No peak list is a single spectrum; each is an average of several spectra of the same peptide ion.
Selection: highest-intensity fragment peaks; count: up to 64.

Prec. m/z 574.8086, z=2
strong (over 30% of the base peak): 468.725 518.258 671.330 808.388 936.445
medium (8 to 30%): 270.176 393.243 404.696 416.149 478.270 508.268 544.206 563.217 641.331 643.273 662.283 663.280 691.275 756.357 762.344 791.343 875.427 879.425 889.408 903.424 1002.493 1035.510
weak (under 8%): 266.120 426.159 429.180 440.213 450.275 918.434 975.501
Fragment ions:
393.243  y3
508.268  y4
671.330  y5
808.388  y6
404.696  y6++
879.425  y7
440.213  y7++
936.445  y8
468.725  y8++
1035.510  y9
518.258  y9++
270.176  b3
478.270  b5
641.331  b6
756.357  b7
903.424  b8
1002.493  b9
918.434  y8-H2O
450.275  a5
875.427  a8
266.120  internal-GAH
416.149  internal-HYD
426.159  internal-YDF
429.180  internal-GAHY
563.217  internal-HYDF
Match: LVGAHYDFVK - 99%
Bonds covered: 9 of 9 | Residues the ladder does not order: none

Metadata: The sample comes from Zea mays. Fragmentation mode: CID.